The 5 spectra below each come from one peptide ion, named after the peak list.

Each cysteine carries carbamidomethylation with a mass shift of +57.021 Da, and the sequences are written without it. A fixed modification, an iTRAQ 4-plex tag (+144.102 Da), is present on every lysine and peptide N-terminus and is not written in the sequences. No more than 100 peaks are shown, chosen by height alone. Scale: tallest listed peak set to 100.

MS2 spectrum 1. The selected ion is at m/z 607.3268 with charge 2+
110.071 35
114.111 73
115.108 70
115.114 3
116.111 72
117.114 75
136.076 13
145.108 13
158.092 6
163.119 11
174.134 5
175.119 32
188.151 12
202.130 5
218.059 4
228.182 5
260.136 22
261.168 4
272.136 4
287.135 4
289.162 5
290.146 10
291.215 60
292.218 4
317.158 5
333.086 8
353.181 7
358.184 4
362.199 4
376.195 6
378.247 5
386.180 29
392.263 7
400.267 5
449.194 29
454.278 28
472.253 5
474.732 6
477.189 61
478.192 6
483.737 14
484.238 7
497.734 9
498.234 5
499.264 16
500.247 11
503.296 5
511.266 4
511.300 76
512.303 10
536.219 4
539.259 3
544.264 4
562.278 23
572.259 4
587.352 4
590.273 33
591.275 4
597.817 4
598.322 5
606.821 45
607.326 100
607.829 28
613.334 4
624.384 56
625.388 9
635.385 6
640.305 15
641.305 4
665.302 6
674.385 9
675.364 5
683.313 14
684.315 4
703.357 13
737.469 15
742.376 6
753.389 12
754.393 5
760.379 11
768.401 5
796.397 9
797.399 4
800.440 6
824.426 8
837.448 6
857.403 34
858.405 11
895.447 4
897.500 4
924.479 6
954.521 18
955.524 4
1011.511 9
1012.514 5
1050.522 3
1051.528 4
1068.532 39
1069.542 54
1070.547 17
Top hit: DGCILGYK (prob. 99%)
Protein's organism: Mus musculus | Observed mass: 1212.639 Da
Ion assignments: {"291.22": "y1", "454.28": "y2", "511.30": "y3", "624.38": "y4", "737.47": "y5", "897.50": "y6", "954.52": "y7", "260.14": "b1", "317.16": "b2", "477.19": "b3", "590.27": "b4", "703.36": "b5", "760.38": "b6", "572.26": "b4-H2O", "289.16": "a2", "449.19": "a3", "562.28": "a4", "675.36": "a5", "598.32": "precursor-H2O++", "607.33": "precursor++", "218.06": "GC internal", "136.08": "immonium Y", "145.11": "cleaved tag", "114.11": "reporter ion", "115.11": "reporter ion", "115.11": "reporter ion", "116.11": "reporter ion", "117.11": "reporter ion", "292.22": "y1 isotope", "478.19": "b3 isotope", "512.30": "y3 isotope", "591.28": "b4 isotope", "607.83": "precursor++ isotope", "625.39": "y4 isotope", "955.52": "y7 isotope"}

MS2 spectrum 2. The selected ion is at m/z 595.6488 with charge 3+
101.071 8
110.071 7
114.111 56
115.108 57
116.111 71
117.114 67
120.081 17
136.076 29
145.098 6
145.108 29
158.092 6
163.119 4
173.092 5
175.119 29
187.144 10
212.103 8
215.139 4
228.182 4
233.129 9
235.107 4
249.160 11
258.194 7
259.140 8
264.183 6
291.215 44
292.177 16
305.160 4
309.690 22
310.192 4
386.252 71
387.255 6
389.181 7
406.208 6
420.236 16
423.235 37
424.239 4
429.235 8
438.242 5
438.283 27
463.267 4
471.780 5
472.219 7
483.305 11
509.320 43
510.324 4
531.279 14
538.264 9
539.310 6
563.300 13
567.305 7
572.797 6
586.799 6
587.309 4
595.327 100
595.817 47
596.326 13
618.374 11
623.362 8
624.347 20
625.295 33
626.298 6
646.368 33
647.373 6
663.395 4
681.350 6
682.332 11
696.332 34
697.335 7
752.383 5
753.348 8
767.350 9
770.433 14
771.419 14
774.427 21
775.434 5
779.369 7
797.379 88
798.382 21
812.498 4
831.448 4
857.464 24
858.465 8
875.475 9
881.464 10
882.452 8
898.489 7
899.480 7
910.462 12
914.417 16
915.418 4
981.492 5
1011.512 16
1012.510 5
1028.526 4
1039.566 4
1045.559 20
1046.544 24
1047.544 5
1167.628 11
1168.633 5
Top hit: LQPYQTITASDFTR (prob. 99%)
Protein's organism: Mus musculus | Observed mass: 1783.925 Da
Ion assignments: {"175.12": "y1", "423.24": "y3", "538.26": "y4", "625.30": "y5", "696.33": "y6", "797.38": "y7", "910.46": "y8", "1011.51": "y9", "258.19": "b1", "386.25": "b2", "483.31": "b3", "646.37": "b4", "774.43": "b5", "875.48": "b6", "158.09": "y1-NH3", "259.14": "y2-NH3", "406.21": "y3-NH3", "779.37": "y7-H2O", "857.46": "b6-H2O", "618.37": "a4", "145.10": "TA-CO internal", "173.09": "TA internal", "187.14": "TI-CO internal", "215.14": "TI internal", "389.18": "QPY internal", "101.07": "immonium Q", "120.08": "immonium F", "136.08": "immonium Y", "145.11": "cleaved tag", "114.11": "reporter ion", "115.11": "reporter ion", "116.11": "reporter ion", "117.11": "reporter ion", "387.26": "b2 isotope", "424.24": "y3 isotope", "626.30": "y5 isotope", "647.37": "b4 isotope", "697.34": "y6 isotope", "775.43": "b5 isotope", "798.38": "y7 isotope", "858.47": "b6-H2O isotope", "1012.51": "y9 isotope"}

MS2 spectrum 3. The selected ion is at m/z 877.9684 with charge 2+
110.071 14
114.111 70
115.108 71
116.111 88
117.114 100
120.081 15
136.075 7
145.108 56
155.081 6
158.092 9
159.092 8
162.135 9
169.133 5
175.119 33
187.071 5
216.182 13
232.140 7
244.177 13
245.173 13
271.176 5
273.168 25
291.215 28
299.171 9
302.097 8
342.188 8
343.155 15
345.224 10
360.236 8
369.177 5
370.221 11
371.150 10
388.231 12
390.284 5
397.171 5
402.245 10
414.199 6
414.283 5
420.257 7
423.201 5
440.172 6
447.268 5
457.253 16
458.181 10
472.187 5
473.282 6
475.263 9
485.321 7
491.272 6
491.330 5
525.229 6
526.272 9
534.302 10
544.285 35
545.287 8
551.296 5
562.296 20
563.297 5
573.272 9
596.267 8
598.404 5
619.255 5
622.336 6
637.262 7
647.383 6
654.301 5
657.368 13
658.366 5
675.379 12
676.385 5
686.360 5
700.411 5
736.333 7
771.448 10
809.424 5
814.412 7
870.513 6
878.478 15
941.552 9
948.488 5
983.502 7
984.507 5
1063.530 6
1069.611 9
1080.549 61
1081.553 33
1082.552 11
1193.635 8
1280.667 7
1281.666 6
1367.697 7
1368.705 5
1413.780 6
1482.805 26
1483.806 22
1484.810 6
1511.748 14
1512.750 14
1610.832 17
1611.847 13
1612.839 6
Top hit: VGSSSLPSSSMFVLGR (prob. 99%)
Protein's organism: Mus musculus | Observed mass: 1753.922 Da
Ion assignments: {"175.12": "y1", "232.14": "y2", "345.22": "y3", "983.50": "y9", "1080.55": "y10", "1193.64": "y11", "1280.67": "y12", "1367.70": "y13", "1511.75": "y15", "244.18": "b1", "388.23": "b3", "475.26": "b4", "562.30": "b5", "675.38": "b6", "158.09": "y1-NH3", "1063.53": "y10-NH3", "370.22": "b3-H2O", "457.25": "b4-H2O", "544.29": "b5-H2O", "657.37": "b6-H2O", "216.18": "a1", "360.24": "a3", "447.27": "a4", "534.30": "a5", "647.38": "a6", "491.27": "MFVL internal", "637.26": "PSSSMF internal", "120.08": "immonium F", "145.11": "cleaved tag", "114.11": "reporter ion", "115.11": "reporter ion", "116.11": "reporter ion", "117.11": "reporter ion", "545.29": "b5-H2O isotope", "563.30": "b5 isotope", "658.37": "b6-H2O isotope", "676.39": "b6 isotope", "984.51": "y9 isotope", "1081.55": "y10 isotope", "1082.55": "y10 2nd isotope", "1281.67": "y12 isotope", "1368.71": "y13 isotope", "1512.75": "y15 isotope"}

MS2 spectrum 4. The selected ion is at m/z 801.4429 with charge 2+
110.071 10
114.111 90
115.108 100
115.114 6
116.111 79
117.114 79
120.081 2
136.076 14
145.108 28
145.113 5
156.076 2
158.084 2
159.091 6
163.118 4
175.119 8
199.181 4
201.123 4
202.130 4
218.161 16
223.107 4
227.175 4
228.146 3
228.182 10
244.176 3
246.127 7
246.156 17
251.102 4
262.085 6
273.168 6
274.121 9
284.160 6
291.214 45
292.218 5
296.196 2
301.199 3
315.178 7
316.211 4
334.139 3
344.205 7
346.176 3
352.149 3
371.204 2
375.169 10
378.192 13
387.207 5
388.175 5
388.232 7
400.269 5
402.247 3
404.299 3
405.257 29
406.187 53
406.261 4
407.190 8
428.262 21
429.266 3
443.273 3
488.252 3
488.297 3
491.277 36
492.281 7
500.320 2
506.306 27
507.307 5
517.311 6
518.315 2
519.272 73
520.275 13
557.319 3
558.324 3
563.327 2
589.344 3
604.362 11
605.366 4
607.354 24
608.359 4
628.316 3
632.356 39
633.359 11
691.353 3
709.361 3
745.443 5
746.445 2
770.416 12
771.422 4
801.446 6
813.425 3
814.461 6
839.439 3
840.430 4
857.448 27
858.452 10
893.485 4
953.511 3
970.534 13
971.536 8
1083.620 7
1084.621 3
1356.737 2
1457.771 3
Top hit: TCLLISYTTNK (prob. 99%)
Protein's organism: Mus musculus | Observed mass: 1600.871 Da
Ion assignments: {"291.21": "y1", "405.26": "y2", "506.31": "y3", "607.35": "y4", "770.42": "y5", "857.45": "y6", "970.53": "y7", "1083.62": "y8", "1356.74": "y10", "246.16": "b1", "406.19": "b2", "519.27": "b3", "632.36": "b4", "745.44": "b5", "388.23": "y2-NH3", "488.30": "y3-H2O", "589.34": "y4-H2O", "839.44": "y6-H2O", "840.43": "y6-NH3", "953.51": "y7-NH3", "388.18": "b2-H2O", "814.46": "b6-H2O", "218.16": "a1", "378.19": "a2", "491.28": "a3", "604.36": "a4", "801.45": "precursor++", "199.18": "LL-CO internal", "201.12": "IS internal", "223.11": "SY-CO internal", "227.18": "LL internal", "246.13": "CL-CO internal", "251.10": "SY internal", "274.12": "CL internal", "334.14": "SYT-H2O internal", "352.15": "SYT internal", "387.21": "CLL internal", "136.08": "immonium Y", "145.11": "cleaved tag", "114.11": "reporter ion", "115.11": "reporter ion", "115.11": "reporter ion", "116.11": "reporter ion", "117.11": "reporter ion", "292.22": "y1 isotope", "406.26": "y2 isotope", "407.19": "b2 isotope", "492.28": "a3 isotope", "507.31": "y3 isotope", "520.28": "b3 isotope", "605.37": "a4 isotope", "608.36": "y4 isotope", "633.36": "b4 isotope", "746.45": "b5 isotope", "771.42": "y5 isotope", "858.45": "y6 isotope", "971.54": "y7 isotope", "1084.62": "y8 isotope"}

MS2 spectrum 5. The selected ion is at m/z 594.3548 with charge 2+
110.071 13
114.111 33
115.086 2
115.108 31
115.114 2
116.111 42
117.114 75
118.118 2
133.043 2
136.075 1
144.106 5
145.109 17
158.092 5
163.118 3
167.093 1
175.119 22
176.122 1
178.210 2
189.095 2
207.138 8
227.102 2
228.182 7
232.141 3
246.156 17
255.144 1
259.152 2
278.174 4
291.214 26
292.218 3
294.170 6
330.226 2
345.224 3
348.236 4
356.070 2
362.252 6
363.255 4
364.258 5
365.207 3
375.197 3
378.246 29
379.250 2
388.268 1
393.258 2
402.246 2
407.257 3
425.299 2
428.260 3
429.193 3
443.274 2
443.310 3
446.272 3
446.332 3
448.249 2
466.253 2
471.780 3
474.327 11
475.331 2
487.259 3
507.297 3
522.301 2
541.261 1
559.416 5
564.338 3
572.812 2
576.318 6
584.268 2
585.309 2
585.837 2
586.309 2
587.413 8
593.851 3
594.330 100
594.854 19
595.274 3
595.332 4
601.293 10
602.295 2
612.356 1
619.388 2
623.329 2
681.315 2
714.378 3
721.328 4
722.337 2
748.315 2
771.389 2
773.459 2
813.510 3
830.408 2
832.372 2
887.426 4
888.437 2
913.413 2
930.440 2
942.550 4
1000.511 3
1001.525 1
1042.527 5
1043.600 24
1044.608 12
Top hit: GKLPEEAR (prob. 98%)
Observed mass: 1186.695 Da
Ion assignments: {"175.12": "y1", "246.16": "y2", "375.20": "y3", "601.29": "y5", "714.38": "y6", "474.33": "b2", "587.41": "b3", "813.51": "b5", "407.26": "b5++", "942.55": "b6", "471.78": "b6++", "507.30": "b7++", "158.09": "y1-NH3", "584.27": "y5-NH3", "446.33": "a2", "559.42": "a3", "585.84": "precursor-NH3++", "145.11": "cleaved tag", "114.11": "reporter ion", "115.11": "reporter ion", "115.11": "reporter ion", "116.11": "reporter ion", "117.11": "reporter ion", "118.12": "reporter ion isotope", "176.12": "y1 isotope", "475.33": "b2 isotope", "602.30": "y5 isotope"}

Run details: The sample derives from Mus musculus. Digested with trypsin. Run on Q Exactive.